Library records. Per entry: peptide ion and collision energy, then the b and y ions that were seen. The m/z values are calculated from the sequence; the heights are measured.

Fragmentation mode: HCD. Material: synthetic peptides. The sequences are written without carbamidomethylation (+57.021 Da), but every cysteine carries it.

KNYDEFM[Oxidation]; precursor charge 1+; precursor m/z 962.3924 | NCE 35
834.297 3 y(6)
797.346 41 b(6)
720.255 9 y(5)
650.278 54 b(5)
557.191 8 y(4)
521.235 100 b(4)
442.164 4 y(3)
406.208 74 b(3)
313.122 94 y(2)
243.145 47 b(2)
166.053 69 y(1)

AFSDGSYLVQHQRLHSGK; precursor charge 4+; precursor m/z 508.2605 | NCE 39
1189.655 30 y(10)
1090.586 46 y(9)
962.528 56 y(8)
862.945 10 y(15) 2+
825.469 41 y(7)
805.432 47 y(14) 2+
776.921 15 y(13) 2+
733.405 48 y(12) 2+
697.410 31 y(6)
667.312 8 b(12) 2+
651.873 70 y(11) 2+
595.331 100 y(10) 2+
545.797 36 y(9) 2+
541.309 10 y(5)
537.290 51 y(14) 3+
518.283 11 y(13) 3+
497.244 13 b(13) 3+
481.768 41 y(8) 2+
428.225 30 y(4)
306.145 10 b(3)
291.166 82 y(3)
219.113 49 b(2)
204.134 29 y(2)
147.113 87 y(1)

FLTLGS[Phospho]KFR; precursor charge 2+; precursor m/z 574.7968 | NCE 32
1001.518 8 y(8)
888.434 78 y(7)
787.386 21 y(6)
674.302 20 y(5)
501.263 14 y(8) 2+
450.282 15 y(3)
444.721 37 y(7) 2+
394.197 16 y(6) 2+
362.207 42 b(3)
322.187 13 y(2)
261.160 100 b(2)
175.119 35 y(1)

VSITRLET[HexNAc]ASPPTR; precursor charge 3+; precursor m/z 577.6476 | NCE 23
1261.663 4 b(10)
816.434 67 y(13) 2+
799.467 19 b(7)
772.918 100 y(12) 2+
716.376 39 y(11) 2+
665.852 4 y(10) 2+
628.341 9 y(6)
557.304 26 y(5)
470.272 59 y(4)
400.237 14 b(7) 2+
373.219 8 y(3)
279.156 15 y(5) 2+
235.640 22 y(4) 2+
187.108 39 b(2)